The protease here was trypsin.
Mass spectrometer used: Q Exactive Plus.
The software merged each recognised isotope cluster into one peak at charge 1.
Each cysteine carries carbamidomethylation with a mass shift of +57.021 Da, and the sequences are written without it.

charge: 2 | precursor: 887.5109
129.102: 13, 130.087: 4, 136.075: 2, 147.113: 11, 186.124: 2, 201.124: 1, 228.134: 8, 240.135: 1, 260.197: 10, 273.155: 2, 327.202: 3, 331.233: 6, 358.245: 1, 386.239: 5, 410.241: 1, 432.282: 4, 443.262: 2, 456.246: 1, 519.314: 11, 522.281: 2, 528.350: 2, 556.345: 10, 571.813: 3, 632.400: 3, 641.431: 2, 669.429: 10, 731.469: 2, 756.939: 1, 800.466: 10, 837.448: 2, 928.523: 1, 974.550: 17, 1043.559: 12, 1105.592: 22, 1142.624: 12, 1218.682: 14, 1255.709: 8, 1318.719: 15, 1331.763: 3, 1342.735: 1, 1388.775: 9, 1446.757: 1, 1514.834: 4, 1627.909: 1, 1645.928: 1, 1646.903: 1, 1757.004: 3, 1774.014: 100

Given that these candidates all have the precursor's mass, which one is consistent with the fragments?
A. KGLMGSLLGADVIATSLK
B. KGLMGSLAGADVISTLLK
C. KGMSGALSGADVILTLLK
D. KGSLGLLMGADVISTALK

D, namely KGSLGLLMGADVISTALK. How many b and y ions does each candidate match? 17 for A, 6 for B, 6 for C and 29 for D.

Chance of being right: 99%
Marked peaks:
1774.01  prec
1105.59  y11
974.55  y10
1218.68  y12
129.10  y1-H2O
1043.56  b11
1142.62  b12
519.31  y5
147.11  y1
669.43  b7
800.47  b8
260.20  y2
556.35  b6
1388.78  y14
1255.71  b13
331.23  y3
386.24  b4
130.09  y1-NH3
1514.83  b16
432.28  y4
571.81  b12++
1331.76  y13
632.40  y6
522.28  b11++
641.43  a7
528.35  a6
443.26  b5
273.16  b3
186.12  b2
731.47  y7
1342.74  b14
358.25  a4
1627.91  b17
1645.93  y17
201.12  internal SL
928.52  b10